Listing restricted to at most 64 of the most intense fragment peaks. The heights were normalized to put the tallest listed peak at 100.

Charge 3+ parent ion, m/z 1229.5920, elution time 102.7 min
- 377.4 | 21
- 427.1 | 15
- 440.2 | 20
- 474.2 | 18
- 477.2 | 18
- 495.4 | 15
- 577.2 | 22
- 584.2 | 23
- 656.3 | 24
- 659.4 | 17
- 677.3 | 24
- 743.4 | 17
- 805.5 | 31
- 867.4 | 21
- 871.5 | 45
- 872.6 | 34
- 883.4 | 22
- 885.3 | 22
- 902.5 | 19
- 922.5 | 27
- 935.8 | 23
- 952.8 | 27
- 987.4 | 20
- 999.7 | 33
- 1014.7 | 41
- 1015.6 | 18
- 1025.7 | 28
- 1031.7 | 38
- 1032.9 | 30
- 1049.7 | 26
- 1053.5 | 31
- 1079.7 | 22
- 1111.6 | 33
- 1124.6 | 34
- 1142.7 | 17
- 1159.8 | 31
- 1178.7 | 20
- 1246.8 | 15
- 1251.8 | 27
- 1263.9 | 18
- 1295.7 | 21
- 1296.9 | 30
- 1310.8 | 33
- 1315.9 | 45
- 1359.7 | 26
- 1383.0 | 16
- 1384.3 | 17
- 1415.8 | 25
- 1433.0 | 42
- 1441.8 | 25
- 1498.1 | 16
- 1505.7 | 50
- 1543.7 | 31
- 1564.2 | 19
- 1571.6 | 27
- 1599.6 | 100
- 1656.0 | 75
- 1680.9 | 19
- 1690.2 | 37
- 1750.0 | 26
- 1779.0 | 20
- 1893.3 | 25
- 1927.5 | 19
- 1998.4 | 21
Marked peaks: y7+ = 871.5; y8+ = 1031.7; y9+ = 1159.8; y14+ = 1779.0; y21++ = 1246.8; y22++ = 1310.8; y23++ = 1384.3; y24++ = 1441.8; y27++ = 1599.6; y28++ = 1656.0; b3+ = 377.4; b7+ = 805.5; y4-NH3+ = 495.4; y24-H2O++ = 1433.0; b6-NH3+ = 659.4; b8-H2O+ = 902.5; b9-H2O+ = 1049.7; b10-NH3+ = 1178.7; b19-H2O++ = 1053.5; y9-NH3+ or y29+++ = 1142.7
Best match: FNDLGEEN(+0.98)FQGLVLIAFSQYLQQC(+57.02)PFDEHVK
Posterior probability: 40%
Also possible: FNDLGEENFQGLVLIAFSQYLQQC(+57.02)PFDEHVK with an M+1 precursor (prob. 40%); another sequence or form (prob. 20%)

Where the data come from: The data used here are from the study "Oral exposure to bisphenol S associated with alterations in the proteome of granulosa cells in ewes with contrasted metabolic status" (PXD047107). Sample from Ovis aries. Recorded for this sample: strain: Ile-de-France; material: granulosa cells from preovulatory follicles; fraction: gel band 2. Digest: trypsin. For these measurements the instrument was LTQ Orbitrap Velos. Fragment m/z values are accurate only to about 0.5.